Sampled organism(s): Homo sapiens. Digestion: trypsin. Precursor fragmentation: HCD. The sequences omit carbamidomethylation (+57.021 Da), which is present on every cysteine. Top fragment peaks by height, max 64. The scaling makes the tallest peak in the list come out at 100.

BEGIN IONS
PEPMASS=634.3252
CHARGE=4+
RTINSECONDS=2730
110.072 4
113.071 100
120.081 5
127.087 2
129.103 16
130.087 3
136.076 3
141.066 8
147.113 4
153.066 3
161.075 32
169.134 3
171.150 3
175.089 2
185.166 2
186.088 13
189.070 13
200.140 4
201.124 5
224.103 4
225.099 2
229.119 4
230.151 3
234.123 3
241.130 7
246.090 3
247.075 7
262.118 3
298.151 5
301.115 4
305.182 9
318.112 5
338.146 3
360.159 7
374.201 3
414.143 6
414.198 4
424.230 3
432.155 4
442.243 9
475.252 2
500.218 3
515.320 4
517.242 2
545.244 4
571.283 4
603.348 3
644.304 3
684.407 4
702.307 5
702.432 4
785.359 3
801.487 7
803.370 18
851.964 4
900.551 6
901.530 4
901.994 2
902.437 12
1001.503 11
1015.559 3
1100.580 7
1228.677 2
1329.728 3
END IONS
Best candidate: GMGGAMDLVSSAKTKVVVTMEHSAK
Assignment confidence: 99%
Competing matches: n/a
Mods: none
Calculated monoisotopic mass: 2533.2703 Da
Precursor error: +0.6 ppm
Bonds covered: 14 of 24
Source protein: Succinyl-CoA:3-ketoacid coenzyme A transferase 1, mitochondrial (OXCT1, P55809)
Residues: 422-446
Fragment assignments:
110.072 immonium H
129.103 y1-H2O+
130.087 y1-NH3+
147.113 y1+
161.075 a2+
186.088 internal-GGA
189.070 b2+
200.140 y2-H2O+
201.124 y2-NH3+
246.090 b3+
305.182 y3+
318.112 internal-AMD
360.159 internal-MDL
374.201 internal-SSAK
424.230 y4-H2O+
442.243 y4+
571.283 y5+
785.359 y7-H2O+
803.370 y7+
851.964 y16++
902.437 y8+
1001.503 y9+
1015.559 y19++
1100.580 y10+
1228.677 y11+
1329.728 y12+